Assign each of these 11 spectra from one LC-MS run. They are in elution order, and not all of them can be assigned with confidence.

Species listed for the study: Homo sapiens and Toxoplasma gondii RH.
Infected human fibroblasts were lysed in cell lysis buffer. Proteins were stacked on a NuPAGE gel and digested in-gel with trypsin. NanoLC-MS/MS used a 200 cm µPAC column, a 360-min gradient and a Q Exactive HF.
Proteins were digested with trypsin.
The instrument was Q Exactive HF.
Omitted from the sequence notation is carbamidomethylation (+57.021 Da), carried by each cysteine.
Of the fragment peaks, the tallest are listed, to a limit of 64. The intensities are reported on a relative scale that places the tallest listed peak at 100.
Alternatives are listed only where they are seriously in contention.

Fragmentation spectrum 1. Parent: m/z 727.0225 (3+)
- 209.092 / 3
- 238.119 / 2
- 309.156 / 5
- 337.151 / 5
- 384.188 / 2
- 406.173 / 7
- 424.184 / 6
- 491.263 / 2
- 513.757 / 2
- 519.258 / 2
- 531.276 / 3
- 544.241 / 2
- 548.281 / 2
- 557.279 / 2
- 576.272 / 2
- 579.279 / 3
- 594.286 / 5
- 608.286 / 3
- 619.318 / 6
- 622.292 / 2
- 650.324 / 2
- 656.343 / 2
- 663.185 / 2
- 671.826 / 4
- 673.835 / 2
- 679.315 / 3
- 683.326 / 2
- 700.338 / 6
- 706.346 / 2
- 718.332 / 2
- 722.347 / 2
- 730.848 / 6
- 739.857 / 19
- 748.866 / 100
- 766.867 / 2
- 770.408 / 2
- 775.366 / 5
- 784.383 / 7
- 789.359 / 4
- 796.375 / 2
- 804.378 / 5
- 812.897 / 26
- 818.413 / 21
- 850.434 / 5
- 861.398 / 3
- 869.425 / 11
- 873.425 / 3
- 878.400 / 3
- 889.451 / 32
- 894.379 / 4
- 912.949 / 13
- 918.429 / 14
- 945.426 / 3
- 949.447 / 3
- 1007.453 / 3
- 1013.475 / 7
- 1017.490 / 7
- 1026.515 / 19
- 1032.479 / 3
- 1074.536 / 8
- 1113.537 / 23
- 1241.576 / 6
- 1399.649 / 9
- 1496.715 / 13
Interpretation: EPGASLGAPGTQSHAAQAQSASR
Confidence: high
Also possible: n/a
Peak identities: 548.281: y5, 619.318: y6, 818.413: y8, 889.451: y9, 1026.515: y10, 513.757: y10++, 1113.537: y11, 557.279: y11++, 1241.576: y12, 671.826: y13++, 1399.649: y14, 700.338: y14++, 1496.715: y15, 748.866: y15++, 784.383: y16++, 812.897: y17++, 869.425: y18++, 912.949: y19++, 683.326: b8, 739.857: y15-H2O++, 775.366: y16-H2O++, 804.378: y17-NH3++, 209.092: b2-H2O, 337.151: b4-H2O, 424.184: b5-H2O, 594.286: b7-H2O, 384.188: int. PGTQ

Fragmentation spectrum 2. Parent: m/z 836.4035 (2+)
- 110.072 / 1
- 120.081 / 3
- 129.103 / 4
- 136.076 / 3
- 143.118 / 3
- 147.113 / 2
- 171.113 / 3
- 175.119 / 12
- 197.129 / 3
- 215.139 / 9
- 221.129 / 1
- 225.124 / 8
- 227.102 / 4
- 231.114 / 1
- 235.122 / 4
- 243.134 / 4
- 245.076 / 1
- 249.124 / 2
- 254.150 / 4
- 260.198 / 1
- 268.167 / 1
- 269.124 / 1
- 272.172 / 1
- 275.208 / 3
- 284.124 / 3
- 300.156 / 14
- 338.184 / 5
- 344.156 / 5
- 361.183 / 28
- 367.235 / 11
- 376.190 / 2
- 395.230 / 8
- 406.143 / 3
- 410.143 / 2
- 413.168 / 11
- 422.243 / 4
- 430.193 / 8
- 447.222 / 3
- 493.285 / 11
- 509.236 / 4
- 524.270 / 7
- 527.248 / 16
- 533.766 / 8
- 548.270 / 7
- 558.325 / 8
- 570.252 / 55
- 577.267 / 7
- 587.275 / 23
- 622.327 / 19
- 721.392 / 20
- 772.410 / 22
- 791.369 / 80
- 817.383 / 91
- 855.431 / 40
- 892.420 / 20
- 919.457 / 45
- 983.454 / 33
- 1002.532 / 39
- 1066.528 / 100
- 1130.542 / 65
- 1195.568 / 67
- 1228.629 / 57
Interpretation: ELGLEFM[Oxidation]DVEAM[Oxidation]KK
Confidence: high
Also possible: n/a
Peak identities: 147.113: y1, 275.208: y2, 422.243: y3, 493.285: y4, 622.327: y5, 721.392: y6, 983.454: y8, 243.134: b2, 300.156: b3, 129.103: y1-H2O, 558.325: y5-CH4SO, 919.457: y8-CH4SO, 1066.528: y9-CH4SO, 1195.568: y10-CH4SO, 225.124: b2-H2O, 395.230: b4-H2O, 524.270: b5-H2O, 215.139: a2, 447.222: int. GLEF, 120.081: immonium F

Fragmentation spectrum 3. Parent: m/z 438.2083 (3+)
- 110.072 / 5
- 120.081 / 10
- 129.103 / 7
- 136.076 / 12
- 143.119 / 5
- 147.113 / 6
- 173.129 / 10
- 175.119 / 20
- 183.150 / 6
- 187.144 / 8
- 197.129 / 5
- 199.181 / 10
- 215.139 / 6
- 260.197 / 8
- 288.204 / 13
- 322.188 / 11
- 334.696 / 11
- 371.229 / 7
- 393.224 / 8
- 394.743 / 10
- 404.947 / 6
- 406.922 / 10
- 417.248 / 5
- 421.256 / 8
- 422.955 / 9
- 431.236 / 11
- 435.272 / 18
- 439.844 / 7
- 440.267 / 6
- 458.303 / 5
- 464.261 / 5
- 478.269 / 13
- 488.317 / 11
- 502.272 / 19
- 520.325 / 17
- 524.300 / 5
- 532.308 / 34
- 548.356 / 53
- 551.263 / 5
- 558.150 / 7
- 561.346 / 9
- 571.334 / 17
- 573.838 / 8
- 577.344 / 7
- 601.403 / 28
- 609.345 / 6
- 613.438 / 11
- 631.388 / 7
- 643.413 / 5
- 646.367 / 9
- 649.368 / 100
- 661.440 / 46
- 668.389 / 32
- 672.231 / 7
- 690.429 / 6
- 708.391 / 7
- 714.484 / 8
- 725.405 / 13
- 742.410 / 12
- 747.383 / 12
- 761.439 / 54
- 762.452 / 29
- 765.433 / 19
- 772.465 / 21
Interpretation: [Acetyl]-M[Oxidation]SNCLQNFLK
Confidence: low
Also possible: n/a
Peak identities: 147.113: y1, 260.197: y2, 649.368: y5, 762.452: y6, 129.103: y1-H2O, 120.081: immonium F

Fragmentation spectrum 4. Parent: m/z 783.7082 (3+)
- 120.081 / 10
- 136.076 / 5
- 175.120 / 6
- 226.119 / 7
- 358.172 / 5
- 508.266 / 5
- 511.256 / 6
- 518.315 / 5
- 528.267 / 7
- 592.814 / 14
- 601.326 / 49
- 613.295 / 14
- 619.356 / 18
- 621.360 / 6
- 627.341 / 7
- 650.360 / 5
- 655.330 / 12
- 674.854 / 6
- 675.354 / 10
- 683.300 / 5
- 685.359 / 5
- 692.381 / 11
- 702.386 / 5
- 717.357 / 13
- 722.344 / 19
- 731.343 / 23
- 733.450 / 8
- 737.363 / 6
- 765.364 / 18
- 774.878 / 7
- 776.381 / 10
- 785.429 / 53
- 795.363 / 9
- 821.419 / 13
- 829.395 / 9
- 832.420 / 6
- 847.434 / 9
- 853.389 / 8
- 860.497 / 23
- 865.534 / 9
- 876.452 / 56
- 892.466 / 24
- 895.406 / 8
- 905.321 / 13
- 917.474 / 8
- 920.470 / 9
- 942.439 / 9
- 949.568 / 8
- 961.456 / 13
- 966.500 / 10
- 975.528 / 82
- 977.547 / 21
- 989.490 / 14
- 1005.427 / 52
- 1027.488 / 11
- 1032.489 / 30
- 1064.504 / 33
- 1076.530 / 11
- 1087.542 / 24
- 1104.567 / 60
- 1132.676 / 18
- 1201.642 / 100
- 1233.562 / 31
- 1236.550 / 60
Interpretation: ASQAVAVSSSPQGDGDAEALFWR
Confidence: high
Also possible: n/a
Peak identities: 175.120: y1, 508.266: y3, 621.360: y4, 692.381: y5, 821.419: y6, 892.466: y7, 1064.504: y9, 1236.550: y11, 731.343: y13++, 358.172: b4, 528.267: b6, 627.341: b7, 675.354: y5-NH3, 989.490: y8-H2O, 722.344: y13-H2O++, 853.389: y16-NH3++, 511.256: b6-NH3, 120.081: immonium F

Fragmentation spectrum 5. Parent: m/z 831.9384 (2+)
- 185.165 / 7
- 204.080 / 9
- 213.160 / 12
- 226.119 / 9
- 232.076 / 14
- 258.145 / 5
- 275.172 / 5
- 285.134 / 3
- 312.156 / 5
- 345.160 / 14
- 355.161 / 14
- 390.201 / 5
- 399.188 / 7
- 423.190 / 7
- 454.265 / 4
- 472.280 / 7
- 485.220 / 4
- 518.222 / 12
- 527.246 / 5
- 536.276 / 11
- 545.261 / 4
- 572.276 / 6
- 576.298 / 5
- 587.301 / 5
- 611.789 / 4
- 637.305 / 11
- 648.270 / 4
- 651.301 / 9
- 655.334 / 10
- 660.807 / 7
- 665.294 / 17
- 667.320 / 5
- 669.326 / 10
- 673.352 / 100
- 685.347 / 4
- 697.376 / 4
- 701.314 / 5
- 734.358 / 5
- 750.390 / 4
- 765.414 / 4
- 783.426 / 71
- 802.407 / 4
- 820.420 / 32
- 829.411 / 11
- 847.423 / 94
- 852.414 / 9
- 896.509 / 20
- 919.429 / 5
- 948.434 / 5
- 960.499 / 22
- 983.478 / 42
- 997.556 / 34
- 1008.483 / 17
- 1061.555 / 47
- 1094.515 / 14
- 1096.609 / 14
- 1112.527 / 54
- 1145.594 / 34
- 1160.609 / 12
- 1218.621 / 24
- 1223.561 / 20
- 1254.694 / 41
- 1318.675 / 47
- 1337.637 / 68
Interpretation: LVIPQEYFPSVDQK
Confidence: fairly high
Also possible: n/a
Peak identities: 275.172: y2, 390.201: y3, 576.298: y5, 673.352: y6, 820.420: y7, 983.478: y8, 1112.527: y9, 1337.637: y11, 669.326: y11++, 213.160: b2, 258.145: y2-NH3, 802.407: y7-H2O, 1094.515: y9-H2O, 1223.561: y10-NH3, 611.789: y10-H2O++, 660.807: y11-NH3++, 185.165: a2, 355.161: int. PQE, 399.188: int. PSVD, 518.222: int. PQEY, 527.246: int. PSVDQ, 665.294: int. PQEYF
Probably co-isolated: CAIGTVTLPVDLM[Oxidation]EK [z=2] - 232.076: b2, 345.160: b3, 423.190: y3, 536.276: y4, 651.301: y5, 847.423: y7, 1061.555: y9

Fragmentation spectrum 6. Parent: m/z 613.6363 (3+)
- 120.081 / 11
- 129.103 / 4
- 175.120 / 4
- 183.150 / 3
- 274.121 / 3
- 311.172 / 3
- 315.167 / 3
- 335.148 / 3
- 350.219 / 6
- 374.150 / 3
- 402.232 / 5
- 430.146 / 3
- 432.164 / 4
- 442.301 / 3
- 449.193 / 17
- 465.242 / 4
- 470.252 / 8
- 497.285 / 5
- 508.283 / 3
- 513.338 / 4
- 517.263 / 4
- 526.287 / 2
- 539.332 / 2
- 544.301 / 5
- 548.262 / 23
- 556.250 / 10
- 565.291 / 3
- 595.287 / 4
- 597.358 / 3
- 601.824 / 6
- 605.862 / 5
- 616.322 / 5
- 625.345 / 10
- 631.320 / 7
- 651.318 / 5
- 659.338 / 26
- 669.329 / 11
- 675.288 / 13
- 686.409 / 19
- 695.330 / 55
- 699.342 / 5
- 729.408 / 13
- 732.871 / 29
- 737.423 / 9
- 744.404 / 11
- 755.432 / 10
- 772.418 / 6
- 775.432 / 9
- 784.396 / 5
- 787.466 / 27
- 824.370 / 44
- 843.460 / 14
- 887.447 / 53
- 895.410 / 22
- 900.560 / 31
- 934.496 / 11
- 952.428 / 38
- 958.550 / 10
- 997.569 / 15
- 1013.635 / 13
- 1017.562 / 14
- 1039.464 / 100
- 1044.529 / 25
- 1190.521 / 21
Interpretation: LCVNSLISGAEFVNCR
Confidence: high
Also possible: n/a
Peak identities: 175.120: y1, 335.148: y2, 449.193: y3, 548.262: y4, 695.330: y5, 824.370: y6, 895.410: y7, 952.428: y8, 1039.464: y9, 274.121: b2, 432.164: y3-NH3, 556.250: b5-H2O, 315.167: int. NSL, 374.150: int. CVN, 120.081: immonium F
Probably co-isolated: LVHFGAFDVFDDEEVREGLKK [z=4] - 350.219: b3, 497.285: b4, 625.345: b6, 772.418: b7, 887.447: b8

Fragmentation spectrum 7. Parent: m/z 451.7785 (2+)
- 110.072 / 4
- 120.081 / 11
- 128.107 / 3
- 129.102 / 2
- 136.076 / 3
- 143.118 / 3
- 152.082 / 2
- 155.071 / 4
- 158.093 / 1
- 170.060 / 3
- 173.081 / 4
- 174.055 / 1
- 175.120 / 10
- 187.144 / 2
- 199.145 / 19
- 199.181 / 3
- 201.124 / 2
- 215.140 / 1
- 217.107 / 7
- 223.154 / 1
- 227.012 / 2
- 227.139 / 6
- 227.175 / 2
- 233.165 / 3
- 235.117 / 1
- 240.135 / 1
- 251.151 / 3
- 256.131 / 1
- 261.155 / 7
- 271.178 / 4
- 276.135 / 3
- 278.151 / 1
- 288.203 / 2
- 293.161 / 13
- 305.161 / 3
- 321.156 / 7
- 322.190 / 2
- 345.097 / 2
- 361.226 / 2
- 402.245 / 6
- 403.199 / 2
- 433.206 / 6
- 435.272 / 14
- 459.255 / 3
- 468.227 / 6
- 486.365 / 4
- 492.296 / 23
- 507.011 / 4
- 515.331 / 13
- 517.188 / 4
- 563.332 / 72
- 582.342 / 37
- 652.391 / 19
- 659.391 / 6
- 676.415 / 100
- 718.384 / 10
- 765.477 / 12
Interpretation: HLAHRLR
Confidence: fairly high
Also possible: n/a
Peak identities: 175.120: y1, 288.203: y2, 652.391: y5, 765.477: y6, 251.151: b2, 322.190: b3, 459.255: b4, 158.093: y1-NH3, 271.178: y2-NH3, 223.154: a2, 110.072: immonium H

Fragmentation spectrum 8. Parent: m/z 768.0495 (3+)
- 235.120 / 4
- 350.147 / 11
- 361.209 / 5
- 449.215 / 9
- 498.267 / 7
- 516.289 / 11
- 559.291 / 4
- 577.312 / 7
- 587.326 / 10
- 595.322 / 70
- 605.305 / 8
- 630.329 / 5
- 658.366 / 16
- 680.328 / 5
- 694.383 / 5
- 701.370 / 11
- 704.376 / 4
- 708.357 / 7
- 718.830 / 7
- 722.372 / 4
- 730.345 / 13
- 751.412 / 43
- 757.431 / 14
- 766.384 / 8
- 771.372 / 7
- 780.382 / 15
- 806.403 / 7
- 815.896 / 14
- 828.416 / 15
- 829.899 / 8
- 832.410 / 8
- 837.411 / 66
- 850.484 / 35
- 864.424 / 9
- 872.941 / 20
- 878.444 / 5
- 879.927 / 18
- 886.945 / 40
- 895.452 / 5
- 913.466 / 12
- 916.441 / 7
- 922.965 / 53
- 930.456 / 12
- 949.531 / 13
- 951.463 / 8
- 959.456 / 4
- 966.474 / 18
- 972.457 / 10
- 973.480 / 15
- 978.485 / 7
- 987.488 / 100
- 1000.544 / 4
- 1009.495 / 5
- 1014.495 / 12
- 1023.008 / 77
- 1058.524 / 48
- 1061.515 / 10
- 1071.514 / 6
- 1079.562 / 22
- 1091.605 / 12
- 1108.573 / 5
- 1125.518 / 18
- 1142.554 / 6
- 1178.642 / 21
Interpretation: GLIGDCDLQVACATAVAAGAAAAR
Confidence: fairly high
Also possible: n/a
Peak identities: 516.289: y6, 587.326: y7, 658.366: y8, 757.431: y9, 1000.544: y12, 972.457: b9, 1071.514: b10, 1142.554: b11, 1125.518: b11-NH3
Probably co-isolated: LTTAEIEHALVQHDDVAEAAVVGVPHDVK [z=4] - 361.209: y3, 498.267: y4, 595.322: y5, 751.412: y7, 850.484: y8, 895.452: b8, 1178.642: b11

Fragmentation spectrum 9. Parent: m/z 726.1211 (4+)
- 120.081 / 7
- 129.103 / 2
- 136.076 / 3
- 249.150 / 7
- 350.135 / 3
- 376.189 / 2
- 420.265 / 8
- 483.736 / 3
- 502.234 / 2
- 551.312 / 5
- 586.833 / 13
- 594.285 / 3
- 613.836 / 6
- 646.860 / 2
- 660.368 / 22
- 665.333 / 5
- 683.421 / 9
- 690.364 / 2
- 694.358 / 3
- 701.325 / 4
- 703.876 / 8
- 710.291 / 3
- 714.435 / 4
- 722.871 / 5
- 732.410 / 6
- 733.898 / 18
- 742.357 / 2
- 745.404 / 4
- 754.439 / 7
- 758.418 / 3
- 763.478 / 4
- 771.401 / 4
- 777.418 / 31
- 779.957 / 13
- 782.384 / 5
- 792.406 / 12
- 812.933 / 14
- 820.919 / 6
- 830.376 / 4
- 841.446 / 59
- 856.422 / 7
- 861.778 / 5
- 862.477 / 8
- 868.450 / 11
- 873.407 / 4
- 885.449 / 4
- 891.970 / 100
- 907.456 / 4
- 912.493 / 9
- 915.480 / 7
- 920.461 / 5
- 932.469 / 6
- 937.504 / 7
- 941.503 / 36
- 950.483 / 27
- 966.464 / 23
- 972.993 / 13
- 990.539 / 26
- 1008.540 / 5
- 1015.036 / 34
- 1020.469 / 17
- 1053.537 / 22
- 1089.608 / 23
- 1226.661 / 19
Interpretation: ATEQAEDKFVTGASFFAFDRPLAAVGR
Confidence: fairly high
Also possible: n/a
Peak identities: 683.421: y7, 420.265: y8++, 551.312: y10++, 586.833: y11++, 660.368: y12++, 733.898: y13++, 777.418: y14++, 812.933: y15++, 841.446: y16++, 891.970: y17++, 941.503: y18++, 1015.036: y19++, 873.407: b8, 1020.469: b9, 120.081: immonium F
Probably co-isolated: FSDFVEVEHVQEAVQIFR [z=3] - 350.135: b3, 862.477: y7, 990.539: y8, 1089.608: y9, 1226.661: y10

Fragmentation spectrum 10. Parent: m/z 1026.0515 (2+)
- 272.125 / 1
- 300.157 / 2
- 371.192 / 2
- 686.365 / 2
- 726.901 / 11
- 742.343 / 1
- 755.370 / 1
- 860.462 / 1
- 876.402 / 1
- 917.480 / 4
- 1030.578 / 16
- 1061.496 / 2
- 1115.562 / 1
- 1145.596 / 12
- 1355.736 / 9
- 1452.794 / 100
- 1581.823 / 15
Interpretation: VAEAVEPPIDLGYIYVFR
Confidence: high
Also possible: n/a
Peak identities: 860.462: y6, 917.480: y7, 1030.578: y8, 1145.596: y9, 1355.736: y11, 1452.794: y12, 726.901: y12++, 1581.823: y13, 300.157: b3, 371.192: b4, 272.125: int. AEA

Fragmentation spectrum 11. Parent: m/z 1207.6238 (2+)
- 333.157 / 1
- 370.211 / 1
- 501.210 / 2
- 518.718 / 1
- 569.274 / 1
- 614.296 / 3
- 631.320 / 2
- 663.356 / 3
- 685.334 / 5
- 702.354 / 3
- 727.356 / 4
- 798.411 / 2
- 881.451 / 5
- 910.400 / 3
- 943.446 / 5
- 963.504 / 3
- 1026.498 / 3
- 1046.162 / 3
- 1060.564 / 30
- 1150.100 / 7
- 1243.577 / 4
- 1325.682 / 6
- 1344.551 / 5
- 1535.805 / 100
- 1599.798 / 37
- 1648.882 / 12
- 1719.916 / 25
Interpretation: NAFANLALPLWLFSEPM[Oxidation]PPNR
Confidence: fairly high
Also possible: n/a
Peak identities: 727.356: y6, 1599.798: y13, 333.157: b3, 631.320: b6, 702.354: b7, 663.356: y6-CH4SO, 1026.498: y9-CH4SO, 1535.805: y13-CH4SO, 1648.882: y14-CH4SO, 1719.916: y15-CH4SO, 501.210: b5-NH3, 614.296: b6-NH3, 685.334: b7-NH3, 798.411: b8-NH3, 370.211: int. ANLA